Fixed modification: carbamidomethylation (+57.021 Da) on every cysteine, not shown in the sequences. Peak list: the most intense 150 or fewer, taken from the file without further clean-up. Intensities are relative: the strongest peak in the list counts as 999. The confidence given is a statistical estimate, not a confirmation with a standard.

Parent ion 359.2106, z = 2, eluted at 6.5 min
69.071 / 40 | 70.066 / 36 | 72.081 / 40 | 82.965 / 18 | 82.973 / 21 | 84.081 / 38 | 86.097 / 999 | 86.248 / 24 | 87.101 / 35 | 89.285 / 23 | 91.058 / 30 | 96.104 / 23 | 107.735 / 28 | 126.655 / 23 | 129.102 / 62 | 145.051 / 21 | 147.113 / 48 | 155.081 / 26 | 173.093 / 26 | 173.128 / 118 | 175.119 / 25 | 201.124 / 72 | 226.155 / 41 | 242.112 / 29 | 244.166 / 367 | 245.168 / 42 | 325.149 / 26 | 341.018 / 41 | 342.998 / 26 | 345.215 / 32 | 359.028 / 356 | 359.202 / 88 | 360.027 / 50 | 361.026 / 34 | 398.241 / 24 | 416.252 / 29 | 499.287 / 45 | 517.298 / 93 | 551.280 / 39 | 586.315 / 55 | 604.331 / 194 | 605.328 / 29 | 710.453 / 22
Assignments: 147.113 y(1) | 244.166 y(2) | 345.215 y(3) | 416.252 y(4) | 517.298 y(5) | 604.331 y(6) | 201.124 b(2) | 129.102 y(1)-H2O | 226.155 y(2)-H2O | 398.241 y(4)-H2O | 499.287 y(5)-H2O | 586.315 y(6)-H2O | 173.128 a(2) | 155.081 TA-H2O internal | 173.093 TA internal | 70.066 imm. P | 84.081 imm. K-NH3 | 86.097 imm. L/I | 87.101 imm. L/I+i | 245.168 y(2)+i
Matches:
* ISTATPK [very strong, 99%]
PTMs: none
Elemental formula: C31H56N8O11
Monoisotopic mass: 716.4069 Da
Error: -0.3 ppm
Backbone bonds with an ion: 6 of 6
Neutral mass: 716.407 Da

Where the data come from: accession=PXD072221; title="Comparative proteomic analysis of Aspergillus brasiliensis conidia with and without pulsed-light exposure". Source species: Aspergillus brasiliensis CBS 101740. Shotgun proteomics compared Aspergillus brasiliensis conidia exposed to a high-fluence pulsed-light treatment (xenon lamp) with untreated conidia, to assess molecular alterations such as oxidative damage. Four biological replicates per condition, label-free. Cleaved with trypsin. Acquisition was done on Q Exactive HF.